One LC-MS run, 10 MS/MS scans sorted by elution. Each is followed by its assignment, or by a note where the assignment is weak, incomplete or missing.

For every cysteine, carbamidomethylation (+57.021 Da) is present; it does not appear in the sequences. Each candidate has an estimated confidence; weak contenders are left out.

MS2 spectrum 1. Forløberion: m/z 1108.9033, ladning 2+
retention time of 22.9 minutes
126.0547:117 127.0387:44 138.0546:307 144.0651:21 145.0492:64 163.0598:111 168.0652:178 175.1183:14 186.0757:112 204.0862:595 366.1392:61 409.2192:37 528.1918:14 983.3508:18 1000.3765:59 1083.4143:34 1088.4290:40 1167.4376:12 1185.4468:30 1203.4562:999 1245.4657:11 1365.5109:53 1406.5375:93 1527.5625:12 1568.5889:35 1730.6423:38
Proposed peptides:
1) DSCN[Glycan:HexNAc2Hex5]DSFR (confidence 90%)
Observed mass: 2215.792 Da
Labelled peaks:
- 138.0546: oxonium HexNAc fragment
- 144.0651: oxonium HexNAc fragment
- 168.0652: oxonium HexNAc-2H2O
- 175.1183: y1
- 186.0757: oxonium HexNAc-H2O
- 204.0862: oxonium HexNAc
- 366.1392: oxonium HexHexNAc
- 409.2192: y3
- 528.1918: oxonium Hex2HexNAc
- 1000.3765: Y0
- 1203.4562: Y1
- 1406.5375: Y2
- 1568.5889: Y3
- 1730.6423: Y4

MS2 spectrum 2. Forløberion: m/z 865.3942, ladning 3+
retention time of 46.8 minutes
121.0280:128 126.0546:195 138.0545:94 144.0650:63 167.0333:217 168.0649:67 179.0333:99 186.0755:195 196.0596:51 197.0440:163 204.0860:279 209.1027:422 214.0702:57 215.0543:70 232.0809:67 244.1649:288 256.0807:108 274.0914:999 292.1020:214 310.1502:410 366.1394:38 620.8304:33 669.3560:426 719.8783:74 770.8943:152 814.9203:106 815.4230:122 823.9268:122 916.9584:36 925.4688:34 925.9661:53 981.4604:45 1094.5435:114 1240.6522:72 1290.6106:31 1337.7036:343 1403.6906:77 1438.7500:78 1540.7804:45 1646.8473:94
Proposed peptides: no reliable match
Observed mass: 2593.161 Da

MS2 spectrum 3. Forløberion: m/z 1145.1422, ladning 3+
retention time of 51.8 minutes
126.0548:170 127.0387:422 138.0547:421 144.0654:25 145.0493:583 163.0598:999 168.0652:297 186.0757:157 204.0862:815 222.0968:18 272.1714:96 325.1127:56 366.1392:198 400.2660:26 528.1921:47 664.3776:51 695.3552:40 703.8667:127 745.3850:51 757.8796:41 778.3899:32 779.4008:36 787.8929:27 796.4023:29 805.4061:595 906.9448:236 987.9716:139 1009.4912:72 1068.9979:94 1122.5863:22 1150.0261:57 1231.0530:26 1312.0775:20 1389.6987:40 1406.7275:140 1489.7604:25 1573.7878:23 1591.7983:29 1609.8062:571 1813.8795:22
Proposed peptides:
1) GLN[Glycan:HexNAc2Hex10]LTEDTYKPR (confidence 90%)
Observed mass: 3432.405 Da
Labelled peaks:
- 138.0547: oxonium HexNAc fragment
- 144.0654: oxonium HexNAc fragment
- 168.0652: oxonium HexNAc-2H2O
- 186.0757: oxonium HexNAc-H2O
- 204.0862: oxonium HexNAc
- 272.1714: y2
- 366.1392: oxonium HexHexNAc
- 400.2660: y3
- 528.1921: oxonium Hex2HexNAc
- 664.3776: y5
- 703.8667: Y0²⁺
- 779.4008: y6
- 805.4061: Y1²⁺
- 906.9448: Y2²⁺
- 987.9716: Y3²⁺
- 1009.4912: y8
- 1068.9979: Y4²⁺
- 1122.5863: y9
- 1150.0261: Y5²⁺
- 1406.7275: Y0
- 1609.8062: Y1

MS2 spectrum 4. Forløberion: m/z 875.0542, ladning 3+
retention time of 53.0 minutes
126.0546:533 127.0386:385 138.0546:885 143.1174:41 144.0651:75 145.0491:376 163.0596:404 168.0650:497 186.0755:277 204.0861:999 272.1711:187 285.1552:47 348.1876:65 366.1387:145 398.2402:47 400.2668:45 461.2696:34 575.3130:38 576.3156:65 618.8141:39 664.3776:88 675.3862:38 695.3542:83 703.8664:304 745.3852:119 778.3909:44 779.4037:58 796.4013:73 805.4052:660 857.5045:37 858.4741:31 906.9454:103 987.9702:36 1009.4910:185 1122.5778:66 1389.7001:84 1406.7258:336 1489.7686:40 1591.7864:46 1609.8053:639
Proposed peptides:
1) GLN[Glycan:HexNAc2Hex5]LTEDTYKPR (confidence 90%)
Observed mass: 2622.141 Da
Labelled peaks:
- 138.0546: oxonium HexNAc fragment
- 143.1174: a2
- 144.0651: oxonium HexNAc fragment
- 168.0650: oxonium HexNAc-2H2O
- 186.0755: oxonium HexNAc-H2O
- 204.0861: oxonium HexNAc
- 272.1711: y2
- 285.1552: b3
- 366.1387: oxonium HexHexNAc
- 398.2402: b4
- 400.2668: y3
- 618.8141: y10²⁺
- 664.3776: y5
- 703.8664: Y0²⁺
- 779.4037: y6
- 805.4052: Y1²⁺
- 906.9454: Y2²⁺
- 987.9702: Y3²⁺
- 1009.4910: y8
- 1122.5778: y9
- 1406.7258: Y0
- 1609.8053: Y1

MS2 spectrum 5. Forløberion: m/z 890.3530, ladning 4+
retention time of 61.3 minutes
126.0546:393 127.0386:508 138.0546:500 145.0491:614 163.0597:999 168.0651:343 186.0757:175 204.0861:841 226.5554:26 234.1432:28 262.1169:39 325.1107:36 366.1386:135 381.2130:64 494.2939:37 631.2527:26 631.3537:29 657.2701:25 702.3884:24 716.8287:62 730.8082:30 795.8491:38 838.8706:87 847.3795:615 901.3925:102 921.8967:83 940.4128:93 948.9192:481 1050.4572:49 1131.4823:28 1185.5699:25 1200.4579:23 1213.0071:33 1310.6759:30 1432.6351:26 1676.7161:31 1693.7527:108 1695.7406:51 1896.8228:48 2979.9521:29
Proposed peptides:
1) NFSCNHTMAHLFSK, carrying an N-glycan of composition HexNAc2Hex9 (+1864.634 Da) at an undetermined site (confidence 90%)
Observed mass: 3557.383 Da
Labelled peaks:
- 138.0546: oxonium HexNAc fragment
- 168.0651: oxonium HexNAc-2H2O
- 186.0757: oxonium HexNAc-H2O
- 204.0861: oxonium HexNAc
- 234.1432: y2
- 262.1169: b2
- 366.1386: oxonium HexHexNAc
- 381.2130: y3
- 494.2939: y4
- 631.3537: y5
- 657.2701: b11²⁺
- 702.3884: y6
- 716.8287: y12²⁺
- 730.8082: b12²⁺
- 847.3795: Y0²⁺
- 948.9192: Y1²⁺
- 1050.4572: Y2²⁺
- 1131.4823: Y3²⁺
- 1185.5699: y10
- 1200.4579: b10
- 1432.6351: y12
- 1693.7527: Y0
- 1896.8228: Y1

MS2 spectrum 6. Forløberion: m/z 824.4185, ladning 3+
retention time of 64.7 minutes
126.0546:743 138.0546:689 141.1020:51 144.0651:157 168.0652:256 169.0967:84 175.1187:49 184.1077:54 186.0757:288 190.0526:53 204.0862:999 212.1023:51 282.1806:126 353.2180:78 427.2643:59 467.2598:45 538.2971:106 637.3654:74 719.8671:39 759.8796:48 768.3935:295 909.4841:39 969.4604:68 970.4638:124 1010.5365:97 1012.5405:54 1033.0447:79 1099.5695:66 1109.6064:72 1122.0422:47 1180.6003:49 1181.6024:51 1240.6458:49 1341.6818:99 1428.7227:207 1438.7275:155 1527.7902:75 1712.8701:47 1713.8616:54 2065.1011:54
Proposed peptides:
1) APLAGQVSTMVTTSTTTTVAK with O-linked sugar of composition HexNAc2 (+406.159 Da); the site is not settled (confidence 90%)
Observed mass: 2470.234 Da
Labelled peaks:
- 138.0546: oxonium HexNAc fragment
- 141.1020: a2
- 144.0651: oxonium HexNAc fragment
- 168.0652: oxonium HexNAc-2H2O
- 169.0967: b2
- 186.0757: oxonium HexNAc-H2O
- 204.0862: oxonium HexNAc
- 282.1806: b3
- 353.2180: b4
- 467.2598: int PLAGQ
- 538.2971: b6
- 637.3654: b7
- 909.4841: y9
- 1010.5365: y10
- 1033.0447: Y0²⁺
- 1109.6064: y11
- 1240.6458: y12
- 1341.6818: y13
- 1428.7227: y14
- 1527.7902: y15
- 1712.8701: y17
- 1713.8616: y17 M+1

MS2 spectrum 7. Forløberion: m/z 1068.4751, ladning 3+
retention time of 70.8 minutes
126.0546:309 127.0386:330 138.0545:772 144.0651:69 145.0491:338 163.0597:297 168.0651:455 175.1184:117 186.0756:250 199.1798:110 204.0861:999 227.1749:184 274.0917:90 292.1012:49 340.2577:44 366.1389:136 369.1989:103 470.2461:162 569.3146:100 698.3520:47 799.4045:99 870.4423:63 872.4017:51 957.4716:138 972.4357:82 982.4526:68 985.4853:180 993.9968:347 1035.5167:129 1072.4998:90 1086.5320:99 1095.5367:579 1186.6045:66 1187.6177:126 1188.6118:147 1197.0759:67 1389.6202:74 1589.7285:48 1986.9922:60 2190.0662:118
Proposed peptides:
1) ILLTCSLNDSATEVTGHR carrying about 1216 Da of N-glycan of unsettled composition (confidence 90%)
Observed mass: 3202.403 Da
Labelled peaks:
- 138.0545: oxonium HexNAc fragment
- 144.0651: oxonium HexNAc fragment
- 168.0651: oxonium HexNAc-2H2O
- 175.1184: y1
- 186.0756: oxonium HexNAc-H2O
- 199.1798: a2
- 204.0861: oxonium HexNAc
- 227.1749: b2
- 340.2577: b3
- 366.1389: oxonium HexHexNAc
- 369.1989: y3
- 470.2461: y4
- 569.3146: y5
- 698.3520: y6
- 799.4045: y7
- 870.4423: y8
- 872.4017: y16-NH3²⁺
- 957.4716: y9
- 993.9968: Y0²⁺
- 1072.4998: y10
- 1095.5367: Y1²⁺
- 1197.0759: Y2²⁺
- 1986.9922: Y0
- 2190.0662: Y1

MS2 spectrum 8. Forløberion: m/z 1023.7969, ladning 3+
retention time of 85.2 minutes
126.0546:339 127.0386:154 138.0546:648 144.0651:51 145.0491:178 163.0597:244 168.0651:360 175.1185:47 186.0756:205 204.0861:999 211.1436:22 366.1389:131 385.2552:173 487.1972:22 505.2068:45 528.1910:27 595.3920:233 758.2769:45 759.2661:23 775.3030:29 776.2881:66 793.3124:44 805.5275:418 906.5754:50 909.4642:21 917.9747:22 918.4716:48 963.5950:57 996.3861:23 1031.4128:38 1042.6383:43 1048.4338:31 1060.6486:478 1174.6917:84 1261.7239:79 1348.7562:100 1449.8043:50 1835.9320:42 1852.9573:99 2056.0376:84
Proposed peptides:
1) ASMN[Glycan:HexNAc2Hex5]TSSNPGTPLPLPLR (confidence 90%)
From protein: Volume-regulated anion channel subunit LRRC8B (LRRC8B, Q6P9F7)
Observed mass: 3068.369 Da
Labelled peaks:
- 138.0546: oxonium HexNAc fragment
- 144.0651: oxonium HexNAc fragment
- 168.0651: oxonium HexNAc-2H2O
- 175.1185: y1
- 186.0756: oxonium HexNAc-H2O
- 204.0861: oxonium HexNAc
- 211.1436: int PL
- 366.1389: oxonium HexHexNAc
- 385.2552: y3
- 487.1972: b5-H2O
- 505.2068: b5
- 528.1910: oxonium Hex2HexNAc
- 595.3920: y5
- 775.3030: b8-H2O
- 776.2881: b8-NH3
- 793.3124: b8
- 805.5275: y7
- 906.5754: y8
- 963.5950: y9
- 1031.4128: b11-NH3
- 1042.6383: y10-H2O
- 1048.4338: b11
- 1060.6486: y10
- 1174.6917: y11
- 1261.7239: y12
- 1348.7562: y13
- 1449.8043: y14
- 1852.9573: Y0
- 2056.0376: Y1

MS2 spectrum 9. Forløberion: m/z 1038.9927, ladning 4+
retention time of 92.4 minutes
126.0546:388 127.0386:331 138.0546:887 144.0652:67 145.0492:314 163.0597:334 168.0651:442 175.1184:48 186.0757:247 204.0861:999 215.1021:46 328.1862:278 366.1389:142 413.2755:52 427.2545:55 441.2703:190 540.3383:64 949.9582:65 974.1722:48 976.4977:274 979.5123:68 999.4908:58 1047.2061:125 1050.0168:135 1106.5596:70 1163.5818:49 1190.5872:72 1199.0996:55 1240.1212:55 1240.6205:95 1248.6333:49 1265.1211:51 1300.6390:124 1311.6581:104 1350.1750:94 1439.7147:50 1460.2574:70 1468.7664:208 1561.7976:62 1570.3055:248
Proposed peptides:
1) VDIIVAN[Glycan:HexNAc2Hex5]LTVTDKDQPHTPAWNAVYR (confidence 90%)
From protein: Cadherin-2 (CDH2, P19022)
Observed mass: 4151.942 Da
Labelled peaks:
- 138.0546: oxonium HexNAc fragment
- 144.0652: oxonium HexNAc fragment
- 168.0651: oxonium HexNAc-2H2O
- 175.1184: y1
- 186.0757: oxonium HexNAc-H2O
- 204.0861: oxonium HexNAc
- 215.1021: b2
- 328.1862: b3
- 366.1389: oxonium HexHexNAc
- 413.2755: a4
- 441.2703: b4
- 540.3383: b5
- 949.9582: y16²⁺
- 976.4977: y8
- 979.5123: Y0³⁺
- 999.4908: y17²⁺
- 1047.2061: Y1³⁺
- 1050.0168: y18²⁺
- 1106.5596: y19²⁺
- 1163.5818: y20²⁺
- 1190.5872: y21-NH3²⁺
- 1199.0996: y21²⁺
- 1240.1212: y22-NH3²⁺
- 1240.6205: y22-NH3²⁺ M+1
- 1248.6333: y22²⁺
- 1311.6581: y11
- 1439.7147: y12
- 1468.7664: Y0²⁺
- 1570.3055: Y1²⁺

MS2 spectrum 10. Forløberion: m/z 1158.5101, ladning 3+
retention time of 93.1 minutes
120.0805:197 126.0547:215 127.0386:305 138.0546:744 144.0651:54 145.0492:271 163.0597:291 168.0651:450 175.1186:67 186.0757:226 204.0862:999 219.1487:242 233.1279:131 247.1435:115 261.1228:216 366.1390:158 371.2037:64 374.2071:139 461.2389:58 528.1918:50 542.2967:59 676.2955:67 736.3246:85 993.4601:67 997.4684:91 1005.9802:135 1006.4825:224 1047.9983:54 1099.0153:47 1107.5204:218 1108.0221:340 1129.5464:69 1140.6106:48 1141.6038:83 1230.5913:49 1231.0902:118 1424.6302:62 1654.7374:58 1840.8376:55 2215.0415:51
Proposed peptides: not identified
Observed mass: 3472.508 Da

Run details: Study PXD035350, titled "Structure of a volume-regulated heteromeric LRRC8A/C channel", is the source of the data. The study covers Homo sapiens and Mus musculus. The protease used was trypsin. For these measurements the instrument was Orbitrap Exploris 480.